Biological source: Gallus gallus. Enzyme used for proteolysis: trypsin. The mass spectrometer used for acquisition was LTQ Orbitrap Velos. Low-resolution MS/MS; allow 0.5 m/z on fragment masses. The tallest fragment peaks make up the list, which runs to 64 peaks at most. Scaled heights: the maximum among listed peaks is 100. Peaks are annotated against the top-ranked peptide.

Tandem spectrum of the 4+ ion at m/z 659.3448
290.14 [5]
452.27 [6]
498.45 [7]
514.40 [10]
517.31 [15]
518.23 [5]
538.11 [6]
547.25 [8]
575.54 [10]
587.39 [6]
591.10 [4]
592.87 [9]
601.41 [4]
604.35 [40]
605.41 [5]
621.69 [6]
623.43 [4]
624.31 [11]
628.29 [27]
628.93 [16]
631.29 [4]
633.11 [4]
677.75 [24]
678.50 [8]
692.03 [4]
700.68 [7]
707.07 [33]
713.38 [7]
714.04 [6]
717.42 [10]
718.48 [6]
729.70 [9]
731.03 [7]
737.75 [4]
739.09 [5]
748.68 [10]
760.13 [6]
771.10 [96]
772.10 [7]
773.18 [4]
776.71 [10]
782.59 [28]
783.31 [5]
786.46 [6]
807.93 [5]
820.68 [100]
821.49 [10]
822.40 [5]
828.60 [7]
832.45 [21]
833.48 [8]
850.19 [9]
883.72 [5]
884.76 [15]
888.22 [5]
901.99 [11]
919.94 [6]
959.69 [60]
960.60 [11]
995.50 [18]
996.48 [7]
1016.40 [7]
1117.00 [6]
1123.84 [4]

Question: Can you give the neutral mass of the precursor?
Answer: 2633.350 Da, which is the difference m/z − 1.00728 multiplied by 4.

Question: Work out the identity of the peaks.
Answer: 290.14 = y2; 514.40 = b16+++; 517.31 = y4; 518.23 = y4 M+1; 592.87 = b12++; 604.35 = y5; 628.29 = b13++; 677.75 = b20+++ or b14++; 707.07 = b21+++; 717.42 = y6; 718.48 = y6 M+1; 771.10 = b16++; 782.59 = b23+++; 820.68 = b17++; 832.45 = y7; 833.48 = y7 M+1; 901.99 = b18++; 959.69 = b19++; 995.50 = y8; 996.48 = y8 M+1

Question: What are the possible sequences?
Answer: LQKRGTGGVDTAAVADVYDISNLDR
Posterior probability: 0.99

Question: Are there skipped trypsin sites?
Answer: 2 in total, after K3 and R4.

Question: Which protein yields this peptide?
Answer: Creatine kinase S-type, mitochondrial (CKMT2, P11009), residues 351 to 375.

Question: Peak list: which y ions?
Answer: y2, y4, y5, y6, y7 and y8.